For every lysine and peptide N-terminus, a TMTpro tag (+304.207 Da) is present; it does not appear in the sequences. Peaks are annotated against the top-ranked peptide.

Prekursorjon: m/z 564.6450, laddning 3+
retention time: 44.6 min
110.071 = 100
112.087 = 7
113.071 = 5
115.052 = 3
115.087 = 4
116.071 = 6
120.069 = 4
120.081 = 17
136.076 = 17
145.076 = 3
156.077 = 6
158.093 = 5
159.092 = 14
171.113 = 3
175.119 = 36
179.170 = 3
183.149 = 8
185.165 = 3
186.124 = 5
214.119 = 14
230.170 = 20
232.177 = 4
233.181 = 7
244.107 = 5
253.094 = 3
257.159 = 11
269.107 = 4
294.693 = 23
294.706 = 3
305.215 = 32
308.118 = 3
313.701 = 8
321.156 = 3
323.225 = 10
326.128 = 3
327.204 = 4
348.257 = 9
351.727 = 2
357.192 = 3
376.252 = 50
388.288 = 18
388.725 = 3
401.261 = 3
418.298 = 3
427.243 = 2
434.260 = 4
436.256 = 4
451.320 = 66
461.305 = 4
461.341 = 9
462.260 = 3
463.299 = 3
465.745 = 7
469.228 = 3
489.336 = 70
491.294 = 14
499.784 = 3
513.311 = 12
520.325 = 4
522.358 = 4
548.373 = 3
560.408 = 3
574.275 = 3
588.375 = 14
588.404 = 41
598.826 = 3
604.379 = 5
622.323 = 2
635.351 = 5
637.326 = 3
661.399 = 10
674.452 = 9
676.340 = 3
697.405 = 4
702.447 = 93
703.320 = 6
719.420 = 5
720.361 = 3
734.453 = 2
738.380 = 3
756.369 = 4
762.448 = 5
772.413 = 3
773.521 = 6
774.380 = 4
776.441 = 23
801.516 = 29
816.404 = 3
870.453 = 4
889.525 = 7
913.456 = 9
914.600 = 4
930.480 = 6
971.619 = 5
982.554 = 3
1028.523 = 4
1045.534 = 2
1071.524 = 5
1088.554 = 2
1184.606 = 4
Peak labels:
mz,ion
175.119,y1
462.260,y3
930.480,y7
465.745,y7++
1088.554,y9
491.294,b1
604.379,b2
661.399,b3
762.448,b4
158.093,y1-NH3
574.275,y4-NH3
703.320,y5-NH3
816.404,y6-NH3
913.456,y7-NH3
1071.524,y9-NH3
1184.606,y10-NH3
463.299,a1
734.453,a4
112.087,imm R-NH3
159.092,imm W
305.215,cleaved tag
ID: WLGTPIEEMRR
Probability correct: 90%
PTMs: only the fixed ones | Order not fixed by the main ion series: P5-E8, M9-R10

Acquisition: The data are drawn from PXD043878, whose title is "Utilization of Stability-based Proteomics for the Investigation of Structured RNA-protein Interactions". This sample is of Homo sapiens origin. Recorded for this sample: strain: LNCaP; material: nuclear lysate. Digestion: trypsin. Spectra from Orbitrap Exploris 480, fragmentation method HCD.